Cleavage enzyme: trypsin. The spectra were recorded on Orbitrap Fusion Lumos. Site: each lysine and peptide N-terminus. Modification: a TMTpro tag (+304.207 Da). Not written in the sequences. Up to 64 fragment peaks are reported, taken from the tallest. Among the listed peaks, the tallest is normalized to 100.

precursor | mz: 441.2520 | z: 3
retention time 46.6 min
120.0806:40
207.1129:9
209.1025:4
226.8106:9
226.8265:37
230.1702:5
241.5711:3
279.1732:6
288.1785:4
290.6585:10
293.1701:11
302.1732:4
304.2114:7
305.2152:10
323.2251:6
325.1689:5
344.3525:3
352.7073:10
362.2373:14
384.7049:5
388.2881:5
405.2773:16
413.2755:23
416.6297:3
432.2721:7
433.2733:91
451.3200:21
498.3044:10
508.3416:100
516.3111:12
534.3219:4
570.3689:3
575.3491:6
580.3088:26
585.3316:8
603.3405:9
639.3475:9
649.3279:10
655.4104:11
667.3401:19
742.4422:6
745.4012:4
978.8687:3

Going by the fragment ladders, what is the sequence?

Precursor m/z = 441.2520, charge = 3+, neutral mass = 1320.734 Da.

The y series is read from the C-terminus and starts from water plus a proton (19.018):
y1 451.3200: +432.3022 = K(+304.21)
y2 508.3416: +57.0216 = G
y3 655.4104: +147.0688 = F
y4 742.4422: +87.0318 = S
From: last y ion; to: whole peptide (MH+); difference: 579.30 = a gap that may be M(+15.99) + Q, after taking off the terminal +304.21 (this step gives no order)

The b series is read from the N-terminus and starts from a proton (1.007):
b1 362.2373: +361.2300 = G with the terminal +304.21
b2 433.2733: +71.0360 = A
b3 580.3088: +147.0355 = M(+15.99)
b4 667.3401: +87.0313 = S
From the end of the b ladder to the whole peptide (MH+, less water): 636.39 = a stretch of undetermined residues

The spectrum is assigned to GAM[Oxidation]SFGK, calculated mass 1320.736 Da.

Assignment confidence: 0.99
Identified fragments: 451.32 y1, 508.34 y2, 655.41 y3, 742.44 y4, 362.24 b1, 433.27 b2, 580.31 b3, 667.34 b4, 516.31 b3-CH4SO, 603.34 b4-CH4SO, 649.33 b4-H2O, 405.28 a2, 639.35 a4, 120.08 Imm-F, 305.22 whole tag